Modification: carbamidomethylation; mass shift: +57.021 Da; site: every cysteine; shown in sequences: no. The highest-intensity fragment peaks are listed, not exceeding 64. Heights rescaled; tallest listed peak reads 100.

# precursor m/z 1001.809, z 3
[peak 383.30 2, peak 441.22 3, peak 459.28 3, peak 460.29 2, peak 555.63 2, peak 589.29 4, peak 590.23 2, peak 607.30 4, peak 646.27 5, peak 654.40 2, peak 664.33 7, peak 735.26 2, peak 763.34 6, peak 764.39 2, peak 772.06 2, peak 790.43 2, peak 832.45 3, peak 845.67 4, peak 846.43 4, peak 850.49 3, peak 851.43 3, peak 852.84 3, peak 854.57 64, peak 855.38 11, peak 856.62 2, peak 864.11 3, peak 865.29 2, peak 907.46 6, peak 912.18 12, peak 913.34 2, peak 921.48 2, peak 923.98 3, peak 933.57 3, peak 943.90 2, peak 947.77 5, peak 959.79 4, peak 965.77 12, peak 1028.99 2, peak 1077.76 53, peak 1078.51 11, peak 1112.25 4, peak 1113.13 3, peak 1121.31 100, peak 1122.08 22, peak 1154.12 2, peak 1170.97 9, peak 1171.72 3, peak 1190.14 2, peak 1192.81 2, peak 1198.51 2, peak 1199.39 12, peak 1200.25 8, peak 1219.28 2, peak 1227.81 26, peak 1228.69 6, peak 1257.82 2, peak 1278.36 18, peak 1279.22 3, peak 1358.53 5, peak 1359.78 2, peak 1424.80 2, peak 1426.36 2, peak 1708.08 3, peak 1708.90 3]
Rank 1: (fo)-FLCTGGVSPYADPNTCRGDSGGPLIVHK, probability 0.40
Neutral mass: 3002.405 Da
Annotation: 383.30: y3, 589.29: b5-18, 607.30: b5, 646.27: b6-18, 664.33: b6, 832.45: b8-18, 850.49: b8, 854.57: y16^2, 907.46: y9, 912.18: y17^2, 1077.76: y20^2, 1121.31: y21^2 or b21^2, 1170.97: y22^2, 1199.39: y23^2, 1227.81: y24^2, 1278.36: y25^2

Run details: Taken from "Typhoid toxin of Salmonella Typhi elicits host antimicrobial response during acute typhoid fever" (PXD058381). Origin (species): Homo sapiens. Digestion protease: trypsin. Note that the data were acquired on LTQ Orbitrap Elite with CID fragmentation. Expect fragment mass errors of up to 0.5 m/z.